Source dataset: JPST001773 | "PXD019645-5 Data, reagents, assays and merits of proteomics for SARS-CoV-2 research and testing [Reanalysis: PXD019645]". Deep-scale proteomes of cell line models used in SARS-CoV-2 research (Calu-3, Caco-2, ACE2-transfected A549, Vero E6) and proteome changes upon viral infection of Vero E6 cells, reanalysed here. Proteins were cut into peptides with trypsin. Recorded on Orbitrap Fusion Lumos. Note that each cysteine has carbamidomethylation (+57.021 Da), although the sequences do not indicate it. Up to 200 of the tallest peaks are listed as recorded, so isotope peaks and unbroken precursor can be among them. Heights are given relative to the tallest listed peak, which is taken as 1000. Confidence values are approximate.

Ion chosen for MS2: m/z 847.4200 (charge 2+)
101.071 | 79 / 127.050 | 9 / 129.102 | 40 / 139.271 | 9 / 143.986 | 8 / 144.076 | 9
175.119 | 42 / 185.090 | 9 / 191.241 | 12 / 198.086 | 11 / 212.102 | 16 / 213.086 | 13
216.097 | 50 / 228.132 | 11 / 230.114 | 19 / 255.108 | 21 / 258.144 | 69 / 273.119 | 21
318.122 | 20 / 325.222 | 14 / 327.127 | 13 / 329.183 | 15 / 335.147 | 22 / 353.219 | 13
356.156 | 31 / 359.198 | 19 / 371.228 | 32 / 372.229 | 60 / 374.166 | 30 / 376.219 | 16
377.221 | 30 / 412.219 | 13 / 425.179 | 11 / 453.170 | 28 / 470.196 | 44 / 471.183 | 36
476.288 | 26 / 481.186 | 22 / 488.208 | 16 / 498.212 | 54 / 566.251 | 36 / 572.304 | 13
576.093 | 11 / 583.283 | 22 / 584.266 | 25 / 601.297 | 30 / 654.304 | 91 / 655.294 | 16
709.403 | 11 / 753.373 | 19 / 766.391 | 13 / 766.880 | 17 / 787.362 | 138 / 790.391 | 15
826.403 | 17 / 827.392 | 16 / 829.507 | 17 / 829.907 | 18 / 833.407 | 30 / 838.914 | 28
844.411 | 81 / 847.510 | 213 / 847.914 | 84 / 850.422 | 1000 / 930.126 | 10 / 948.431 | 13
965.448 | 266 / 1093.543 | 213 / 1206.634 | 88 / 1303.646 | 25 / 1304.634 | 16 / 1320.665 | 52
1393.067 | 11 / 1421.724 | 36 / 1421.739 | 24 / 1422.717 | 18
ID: GSQTNLKDPVGVYCR
Reliability: 0.99
Modifications: only the fixed ones
Molecular formula: C71H116N22O24S
Calculated mass: 1692.8254 Da
Mass error: +0.1 ppm
Intensity explained: 72%
Cleavages seen: 11 of 14
Fragment annotation:
175.119 y1
335.147 y2
498.212 y3
654.304 y5
753.373 y6
850.422 y7
965.448 y8
1093.543 y9
1206.634 y10
1320.665 y11
1421.724 y12
273.119 b3
374.166 b4
488.208 b5
601.297 b6
844.411 b8
318.122 y2-17
481.186 y3-17
833.407 y7-17
948.431 y8-17
1303.646 y11-17
766.391 y13-18^2
766.880 y13-17^2
127.050 b2-18
255.108 b3-18
356.156 b4-18
470.196 b5-18
471.183 b5-17
583.283 b6-18
584.266 b6-17
826.403 b8-18
827.392 b8-17
838.914 p-17^2
185.090 internal DP-28
198.086 internal SQ-18
212.102 internal QT-18
213.086 internal DP
216.097 internal SQ
228.132 internal NL
230.114 internal QT
329.183 internal TNL
353.219 internal PVGV
101.071 Q immonium
1422.717 y12 isotope